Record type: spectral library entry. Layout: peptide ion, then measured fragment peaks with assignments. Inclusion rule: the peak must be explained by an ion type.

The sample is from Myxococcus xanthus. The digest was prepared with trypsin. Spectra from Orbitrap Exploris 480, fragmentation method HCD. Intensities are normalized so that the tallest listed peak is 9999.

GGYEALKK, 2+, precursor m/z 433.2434
275.207,"3578" "y2"
278.114,"2916" "b3"
376.222,"6452" "y6++"
404.734,"4452" "y7++"
459.329,"8358" "y4"
570.361,"2525" "y5-H2O"
588.371,"9999" "y5"
751.432,"3673" "y6"
Match probability: 99%

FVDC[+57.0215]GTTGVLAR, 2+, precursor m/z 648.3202
276.065,"847" "int DC[+57.0215]"
359.241,"1053" "y3"
362.171,"1385" "b3"
458.307,"289" "y4"
467.743,"305" "y9++"
515.331,"1493" "y5"
616.378,"2097" "y6"
639.809,"1171" "prec-NH3++"
717.425,"1341" "y7"
756.443,"409" "y8-H2O"
774.448,"4533" "y8"
934.477,"3127" "y9"
1031.496,"675" "y10-H2O"
1032.487,"586" "b10-H2O"
1049.505,"9999" "y10"
1148.571,"568" "y11"
Match probability: 90%

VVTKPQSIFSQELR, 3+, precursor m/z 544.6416
261.159,"745" "int IF"
288.203,"2495" "y2"
313.149,"935" "int PQS"
417.244,"1484" "y3"
594.308,"1214" "y10-NH3++"
602.819,"7691" "y10++"
632.336,"7737" "y5"
666.870,"1435" "y11++"
717.388,"4688" "y12++"
722.422,"1546" "b7-H2O"
723.401,"2431" "b7-NH3"
740.431,"2875" "b7"
766.925,"2803" "y13++"
779.404,"9999" "y6"
853.507,"1142" "b8"
892.487,"1240" "y7"
979.519,"2621" "y8"
1204.632,"6226" "y10"
Match probability: 99%